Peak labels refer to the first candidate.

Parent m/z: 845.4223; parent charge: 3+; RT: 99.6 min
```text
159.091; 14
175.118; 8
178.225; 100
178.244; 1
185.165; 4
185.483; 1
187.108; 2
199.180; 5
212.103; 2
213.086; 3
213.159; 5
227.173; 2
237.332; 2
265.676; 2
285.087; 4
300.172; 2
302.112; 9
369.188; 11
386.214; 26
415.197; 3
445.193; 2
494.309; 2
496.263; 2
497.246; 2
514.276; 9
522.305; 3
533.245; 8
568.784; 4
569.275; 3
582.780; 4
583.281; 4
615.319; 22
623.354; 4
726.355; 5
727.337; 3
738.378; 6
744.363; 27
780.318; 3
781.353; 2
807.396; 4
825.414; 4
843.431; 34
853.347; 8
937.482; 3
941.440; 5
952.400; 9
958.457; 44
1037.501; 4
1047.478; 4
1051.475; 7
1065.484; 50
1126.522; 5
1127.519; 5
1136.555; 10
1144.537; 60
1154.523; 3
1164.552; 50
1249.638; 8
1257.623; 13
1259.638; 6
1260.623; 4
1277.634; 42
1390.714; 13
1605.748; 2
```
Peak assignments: -
Peptide candidates: none found
Precursor neutral mass: 2533.245 Da

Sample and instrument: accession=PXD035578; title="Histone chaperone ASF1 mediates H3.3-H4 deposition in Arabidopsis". The analysed material came from Arabidopsis thaliana. The study asks whether the Arabidopsis histone chaperone ASF1 works with the HIRA (H3.3) or CAF-1 (H3.1) deposition pathway. Immunoprecipitation-mass spectrometry of tagged ASF1A and ASF1B from inflorescences identified interacting proteins, alongside genetic, chromatin and transcriptomic analyses of asf1 mutants. Experimental condition: strain: Col-0; method: IP-MS, 140 min gradient, Orbitrap. Peptides were produced with trypsin as the protease. The experiment used HCD for fragmentation.